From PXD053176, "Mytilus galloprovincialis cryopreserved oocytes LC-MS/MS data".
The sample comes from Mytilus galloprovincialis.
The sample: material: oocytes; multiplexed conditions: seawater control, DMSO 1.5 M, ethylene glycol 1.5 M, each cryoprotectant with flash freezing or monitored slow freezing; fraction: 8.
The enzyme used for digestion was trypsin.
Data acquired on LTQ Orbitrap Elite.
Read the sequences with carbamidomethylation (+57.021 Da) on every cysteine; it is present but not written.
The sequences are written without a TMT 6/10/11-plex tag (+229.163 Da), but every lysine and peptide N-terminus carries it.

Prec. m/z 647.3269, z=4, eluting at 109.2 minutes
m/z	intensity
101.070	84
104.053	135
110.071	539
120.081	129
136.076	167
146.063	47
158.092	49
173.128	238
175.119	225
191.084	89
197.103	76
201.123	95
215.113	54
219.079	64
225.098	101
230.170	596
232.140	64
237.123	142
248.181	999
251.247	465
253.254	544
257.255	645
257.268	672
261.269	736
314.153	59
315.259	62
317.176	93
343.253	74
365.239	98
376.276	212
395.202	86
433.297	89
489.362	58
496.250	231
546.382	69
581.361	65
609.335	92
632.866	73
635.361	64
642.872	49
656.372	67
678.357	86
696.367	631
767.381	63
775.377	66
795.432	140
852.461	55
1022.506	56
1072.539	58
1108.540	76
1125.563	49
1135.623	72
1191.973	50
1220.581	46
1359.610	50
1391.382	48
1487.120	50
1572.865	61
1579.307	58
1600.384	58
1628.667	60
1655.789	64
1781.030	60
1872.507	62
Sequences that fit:
1. MSLSHSFESSLNNQVSLTYGR 0.90
Molecular formula: C108[13C]4H177N30[15N]O37S
Monoisotopic mass: 2585.2747 Da
Error: +1.5 ppm
Cleavages seen: 8 of 20
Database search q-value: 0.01
Measured neutral mass: 2585.278 Da
Assignments:
mz,ion
101.07,imm(Q)
104.05,imm(M)
110.07,imm(H)
120.08,imm(F)
136.08,imm(Y)
158.09,y1-NH3+
175.12,y1+
215.11,y2-NH3+
230.17,whole tag
232.14,y2+
395.20,y3+
496.25,y4+
609.34,y5+
678.36,y6-H2O+
696.37,y6+
775.38,b12++
795.43,y7+